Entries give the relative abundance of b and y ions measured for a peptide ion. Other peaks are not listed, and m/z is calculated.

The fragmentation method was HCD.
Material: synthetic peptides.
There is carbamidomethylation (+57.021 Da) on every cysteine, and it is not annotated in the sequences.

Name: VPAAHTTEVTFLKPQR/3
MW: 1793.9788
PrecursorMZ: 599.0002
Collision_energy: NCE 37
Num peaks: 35
175.119 210 y_1
197.128 120 b_2
200.619 20 y_3++
264.666 60 y_4++
268.166 80 b_3
303.178 30 y_2
321.208 30 y_5++
339.203 20 b_4
394.742 80 y_6++
400.230 999 y_3
404.203 60 b_8++
445.266 80 y_7++
476.262 40 b_5
494.801 50 y_8++
528.325 519 y_4
559.322 20 y_9++
577.309 20 b_6
609.846 30 y_10++
641.409 460 y_5
660.370 110 y_11++
678.357 20 b_7
698.385 10 b_13++
728.899 100 y_12++
764.418 70 y_13++
788.478 340 y_6
799.936 60 y_14++
807.400 190 b_8
848.462 40 y_15++
889.525 330 y_7
906.468 50 b_9
988.594 120 y_8
1007.516 40 b_10
1117.636 70 y_9
1218.684 150 y_10
1319.732 150 y_11

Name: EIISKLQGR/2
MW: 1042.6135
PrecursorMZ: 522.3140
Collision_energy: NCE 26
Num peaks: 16
175.119 320 y_1
232.140 120 y_2
243.134 480 b_2
301.193 40 y_5++
344.709 200 y_6++
356.218 80 b_3
360.199 200 y_3
401.251 879 y_7++
443.250 80 b_4
457.793 200 y_8++
473.283 360 y_4
601.378 320 y_5
684.429 80 b_6
688.410 999 y_6
801.494 639 y_7
869.509 80 b_8

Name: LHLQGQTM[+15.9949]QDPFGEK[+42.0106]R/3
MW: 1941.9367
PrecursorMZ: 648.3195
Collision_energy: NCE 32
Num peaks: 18
175.119 60 y_1
251.150 200 b_2
339.190 20 b_6++
345.224 80 y_2
364.234 90 b_3
388.208 240 y_6++
445.722 30 y_7++
492.293 120 b_4
531.289 220 y_4
584.774 30 b_10++
677.373 170 b_6
678.357 190 y_5
775.410 999 y_6
778.421 110 b_7
890.437 110 y_7
925.456 60 b_8
1018.495 90 y_8
1168.542 70 b_10

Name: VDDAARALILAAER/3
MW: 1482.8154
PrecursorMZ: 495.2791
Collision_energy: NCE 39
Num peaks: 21
175.119 619 y_1
215.103 210 b_2
304.162 70 y_2
314.656 30 b_6++
330.130 60 b_3
350.175 40 b_7++
375.199 250 y_3
446.236 649 y_4
506.817 40 y_9++
542.335 120 y_10++
559.320 569 y_5
577.854 839 y_11++
628.305 80 b_6
635.367 839 y_12++
672.404 220 y_6
692.881 999 y_13++
699.342 140 b_7
785.488 110 y_7
812.426 210 b_8
856.525 170 y_8
925.510 90 b_9

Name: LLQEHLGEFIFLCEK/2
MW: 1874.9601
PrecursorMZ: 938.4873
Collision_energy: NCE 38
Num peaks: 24
147.113 230 y_1
227.175 210 b_2
276.155 220 y_2
355.234 200 b_3
436.186 999 y_3
484.277 90 b_4
534.280 70 b_9++
549.270 519 y_4
621.336 450 b_5
696.339 460 y_5
696.853 70 y_11++
734.420 300 b_6
791.441 130 b_7
809.423 130 y_6
920.484 380 b_8
956.491 120 y_7
1067.552 519 b_9
1085.534 20 y_8
1142.555 270 y_9
1180.636 250 b_10
1255.639 120 y_10
1327.704 100 b_11
1392.698 80 y_11
1440.789 20 b_12

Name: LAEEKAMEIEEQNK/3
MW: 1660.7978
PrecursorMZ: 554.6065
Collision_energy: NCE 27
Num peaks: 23
147.113 30 y_1
185.128 330 b_2
261.156 70 y_2
314.171 30 b_3
380.695 50 y_6++
387.197 20 b_7++
389.214 60 y_3
443.214 20 b_4
451.718 30 b_8++
518.257 170 y_4
610.303 130 y_10++
642.346 50 b_6
647.299 410 y_5
674.824 170 y_11++
739.346 709 y_12++
760.384 210 y_6
773.386 40 b_7
774.864 999 y_13++
889.426 140 y_7
902.429 270 b_8
1015.513 30 b_9
1020.467 90 y_8
1091.504 120 y_9

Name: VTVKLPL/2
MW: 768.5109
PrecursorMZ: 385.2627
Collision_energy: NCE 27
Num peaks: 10
201.123 689 b_2
229.155 759 y_2
319.715 90 b_6++
335.729 170 y_6++
342.239 380 y_3
428.287 50 b_4
470.334 300 y_4
541.371 300 b_5
569.402 999 y_5
670.450 689 y_6

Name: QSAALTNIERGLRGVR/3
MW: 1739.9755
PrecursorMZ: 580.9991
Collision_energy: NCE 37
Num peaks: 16
175.119 473 y_1
216.098 368 b_2
287.135 158 b_3
329.211 105 y_6++
331.209 158 y_3
358.172 53 b_4
407.262 473 y_7++
528.325 53 y_9++
585.347 210 y_10++
635.871 789 y_11++
657.415 105 y_6
692.413 631 y_12++
727.931 683 y_13++
763.450 999 y_14++
783.939 105 b_15++
806.966 736 y_15++

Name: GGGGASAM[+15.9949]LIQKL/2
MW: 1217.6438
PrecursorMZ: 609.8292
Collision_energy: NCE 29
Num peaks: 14
260.197 999 y_2
387.162 110 b_6
388.255 509 y_3
458.199 90 b_7
501.340 290 y_4
605.235 120 b_8
614.424 260 y_5
718.319 270 b_9
761.459 310 y_6
831.403 370 b_10
832.496 739 y_7
919.528 80 y_8
959.461 390 b_11
1104.608 90 y_11

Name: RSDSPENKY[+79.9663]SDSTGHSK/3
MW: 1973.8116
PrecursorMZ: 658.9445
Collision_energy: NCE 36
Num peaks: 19
147.113 50 y_1
234.145 380 y_2
359.167 599 b_3
371.204 100 y_3
446.199 599 b_4
529.273 60 y_5
579.235 260 b_9++
595.248 220 y_10++
616.305 280 y_6
672.295 999 b_6
680.264 270 b_11++
731.332 100 y_7
786.338 609 b_7
802.815 70 b_14++
808.833 170 y_14++
818.364 539 y_8
871.344 80 b_15++
914.433 80 b_8
1061.394 330 y_9

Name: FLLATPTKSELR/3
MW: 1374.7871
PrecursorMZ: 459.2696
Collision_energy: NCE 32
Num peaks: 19
175.119 60 y_1
261.160 240 b_2
288.203 270 y_2
316.690 30 y_5++
367.214 70 y_6++
374.244 10 b_3
415.740 999 y_7++
417.246 30 y_3
466.264 450 y_8++
480.282 10 b_9++
501.783 120 y_9++
504.278 240 y_4
558.325 420 y_10++
614.867 100 y_11++
632.373 200 y_5
733.420 210 y_6
830.473 819 y_7
931.521 120 y_8
1002.558 110 y_9